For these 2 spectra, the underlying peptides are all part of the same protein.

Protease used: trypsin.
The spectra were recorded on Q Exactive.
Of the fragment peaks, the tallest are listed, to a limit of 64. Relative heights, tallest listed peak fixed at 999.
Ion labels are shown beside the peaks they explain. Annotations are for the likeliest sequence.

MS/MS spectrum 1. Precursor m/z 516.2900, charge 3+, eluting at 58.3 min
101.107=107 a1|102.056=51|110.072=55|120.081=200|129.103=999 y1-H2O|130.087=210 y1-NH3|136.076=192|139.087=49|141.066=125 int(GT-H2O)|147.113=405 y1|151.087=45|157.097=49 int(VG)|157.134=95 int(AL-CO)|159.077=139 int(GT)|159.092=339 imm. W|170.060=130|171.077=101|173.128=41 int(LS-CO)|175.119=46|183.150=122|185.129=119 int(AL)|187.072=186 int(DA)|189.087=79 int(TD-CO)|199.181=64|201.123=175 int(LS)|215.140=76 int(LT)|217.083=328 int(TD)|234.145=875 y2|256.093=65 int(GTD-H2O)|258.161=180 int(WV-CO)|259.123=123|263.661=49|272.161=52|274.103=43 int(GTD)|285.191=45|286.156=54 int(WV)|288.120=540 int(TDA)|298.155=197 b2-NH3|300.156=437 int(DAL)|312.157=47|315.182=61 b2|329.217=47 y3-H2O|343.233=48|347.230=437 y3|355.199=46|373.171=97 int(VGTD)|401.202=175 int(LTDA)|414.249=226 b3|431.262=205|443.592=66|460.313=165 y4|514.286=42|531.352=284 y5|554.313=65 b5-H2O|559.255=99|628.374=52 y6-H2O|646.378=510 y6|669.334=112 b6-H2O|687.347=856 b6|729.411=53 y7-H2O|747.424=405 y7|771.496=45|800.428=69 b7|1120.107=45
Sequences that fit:
* KWVGTDLTDALLSK - 0.99

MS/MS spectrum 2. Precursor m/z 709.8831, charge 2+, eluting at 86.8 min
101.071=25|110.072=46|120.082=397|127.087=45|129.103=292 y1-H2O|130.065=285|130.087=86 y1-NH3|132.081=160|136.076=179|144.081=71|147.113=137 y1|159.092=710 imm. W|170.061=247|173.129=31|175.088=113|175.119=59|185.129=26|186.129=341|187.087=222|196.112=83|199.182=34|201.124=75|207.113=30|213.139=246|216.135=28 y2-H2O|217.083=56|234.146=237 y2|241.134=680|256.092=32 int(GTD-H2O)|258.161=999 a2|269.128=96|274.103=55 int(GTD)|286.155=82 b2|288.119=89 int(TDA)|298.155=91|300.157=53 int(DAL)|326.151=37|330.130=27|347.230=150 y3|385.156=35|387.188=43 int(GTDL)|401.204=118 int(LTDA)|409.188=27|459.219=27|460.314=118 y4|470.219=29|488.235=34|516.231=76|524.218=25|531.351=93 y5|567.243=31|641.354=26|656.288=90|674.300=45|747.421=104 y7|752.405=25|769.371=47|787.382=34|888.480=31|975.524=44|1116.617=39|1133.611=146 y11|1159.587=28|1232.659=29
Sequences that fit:
* WVGTDLTDALLSK - 0.99

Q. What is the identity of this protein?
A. Nucleotide sugar dehydrogenase (HMPREF9195_00266, A0AA87NT00, Treponema medium).

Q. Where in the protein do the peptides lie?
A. KWVGTDLTDALLSK (382-395), WVGTDLTDALLSK (383-395).

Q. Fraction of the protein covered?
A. The peptides include 14 of the 440 residues of the protein (3%).